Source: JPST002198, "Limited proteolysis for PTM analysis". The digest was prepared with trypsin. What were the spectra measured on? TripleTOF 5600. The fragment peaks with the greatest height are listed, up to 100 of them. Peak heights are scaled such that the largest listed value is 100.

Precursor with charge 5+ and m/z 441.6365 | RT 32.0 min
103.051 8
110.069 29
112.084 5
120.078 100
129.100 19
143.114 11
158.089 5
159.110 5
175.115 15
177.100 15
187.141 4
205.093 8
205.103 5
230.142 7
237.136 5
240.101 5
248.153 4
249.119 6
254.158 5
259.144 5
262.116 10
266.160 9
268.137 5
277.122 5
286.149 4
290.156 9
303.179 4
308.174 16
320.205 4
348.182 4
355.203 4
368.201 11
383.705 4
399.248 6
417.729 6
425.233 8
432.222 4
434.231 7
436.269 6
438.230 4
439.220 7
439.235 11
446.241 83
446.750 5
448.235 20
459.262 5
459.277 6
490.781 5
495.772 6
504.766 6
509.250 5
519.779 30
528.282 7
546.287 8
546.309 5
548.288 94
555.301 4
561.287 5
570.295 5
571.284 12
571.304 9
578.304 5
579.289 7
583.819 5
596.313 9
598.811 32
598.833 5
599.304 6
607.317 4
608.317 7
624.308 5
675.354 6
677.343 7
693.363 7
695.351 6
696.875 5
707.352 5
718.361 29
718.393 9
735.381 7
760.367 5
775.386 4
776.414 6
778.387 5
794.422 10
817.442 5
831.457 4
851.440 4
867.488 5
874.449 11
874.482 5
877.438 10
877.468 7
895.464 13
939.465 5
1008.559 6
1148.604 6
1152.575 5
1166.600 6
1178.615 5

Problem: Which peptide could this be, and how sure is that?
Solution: AVHKGDSVTITGFGVFEQRR
Conf.: near certain

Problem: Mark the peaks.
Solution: 459.277: y3, 230.142: y3 2+, 735.381: y5, 368.201: y5 2+, 417.729: y6 2+, 446.241: y7 2+, 519.779: y8 2+, 548.288: y9 2+, 598.811: y10 2+, 571.304: y15 3+, 308.174: b3, 436.269: b4, 608.317: b6, 695.351: b7, 348.182: b7 2+, 794.422: b8, 895.464: b9, 448.235: b9 2+, 1008.559: b10, 555.301: b11 2+, 1166.600: b12, 583.819: b12 2+, 677.343: b19 3+, 158.089: y1-NH3, 286.149: y4-NH3 2+, 718.361: y5-NH3, 817.442: y6-NH3, 874.449: y7-NH3, 1178.615: y10-H2O, 696.875: y12-H2O 2+, 290.156: b3-H2O, 776.414: b8-H2O, 877.438: b9-H2O, 439.235: b9-H2O 2+, 495.772: b10-H2O 2+, 546.287: b11-H2O 2+, 1148.604: b12-H2O, 438.230: precursor-NH3 5+, 237.136: int. VH, 266.160: int. HK, 110.069: imm(H), 120.078: imm(F)

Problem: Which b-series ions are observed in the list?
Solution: b3, b4, b6, b7, b8, b9, b10, b11, b12 and b19.

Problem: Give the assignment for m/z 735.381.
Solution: The peak at m/z 735.381 is the ion y5, which here means the last 5 residues (FEQRR), charge 1+.

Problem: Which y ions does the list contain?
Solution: y3, y5, y6, y7, y8, y9, y10 and y15.

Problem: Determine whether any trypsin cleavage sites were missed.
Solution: 2 altogether: after K4 and R19.